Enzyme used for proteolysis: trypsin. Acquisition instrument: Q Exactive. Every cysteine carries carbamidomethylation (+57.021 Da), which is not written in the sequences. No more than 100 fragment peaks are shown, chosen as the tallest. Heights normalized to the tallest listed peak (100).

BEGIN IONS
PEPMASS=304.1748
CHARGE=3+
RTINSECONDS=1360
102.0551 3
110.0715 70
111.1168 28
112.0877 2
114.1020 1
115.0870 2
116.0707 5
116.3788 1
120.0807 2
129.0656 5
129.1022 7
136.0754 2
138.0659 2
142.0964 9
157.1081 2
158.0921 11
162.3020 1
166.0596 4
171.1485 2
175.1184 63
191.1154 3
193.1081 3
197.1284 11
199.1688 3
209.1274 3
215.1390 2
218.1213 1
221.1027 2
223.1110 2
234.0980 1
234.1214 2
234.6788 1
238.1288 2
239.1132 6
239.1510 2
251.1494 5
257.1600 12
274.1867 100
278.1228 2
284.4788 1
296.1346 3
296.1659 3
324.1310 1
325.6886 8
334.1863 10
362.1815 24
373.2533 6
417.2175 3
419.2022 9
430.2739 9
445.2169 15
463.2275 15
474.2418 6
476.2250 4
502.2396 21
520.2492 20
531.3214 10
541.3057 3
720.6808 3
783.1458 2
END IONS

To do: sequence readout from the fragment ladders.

The precursor, m/z 304.1748 with charge state 3+, has neutral mass 909.503 Da.

y series read C-terminus first; origin at water plus a proton (19.018):
y1 175.1184: +156.1006 = R
y2 274.1867: +99.0683 = V
y3 373.2533: +99.0666 = V
y4 430.2739: +57.0206 = G
y5 531.3214: +101.0475 = T
From the last y ion up to MH+: 379.19 = a stretch that the mass alone does not identify

The steps fix [379.19]TGVVR, where a mass stands for residues that they leave open.

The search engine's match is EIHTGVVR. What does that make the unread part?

Gap 379.19 -> EIH (379.186)
Total: 909.503 Da calculated, 909.503 Da from the precursor.

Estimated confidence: 99%
Interpreted peaks:
| m/z | ion |
|---|---|
| 102.0551 | a1 |
| 110.0715 | Imm-H |
| 112.0877 | Imm-R-NH3 |
| 157.1081 | y1-H2O |
| 158.0921 | y1-NH3 |
| 175.1184 | y1 |
| 215.1390 | a2 |
| 221.1027 | internal HT-H2O |
| 239.1132 | internal HT |
| 251.1494 | internal IH |
| 257.1600 | y2-NH3 |
| 274.1867 | y2 |
| 278.1228 | internal HTG-H2O |
| 296.1346 | internal HTG |
| 325.6886 | y6-H2O++ |
| 362.1815 | b3-H2O |
| 373.2533 | y3 |
| 430.2739 | y4 |
| 463.2275 | b4-H2O |
| 520.2492 | b5-H2O |
| 531.3214 | y5 |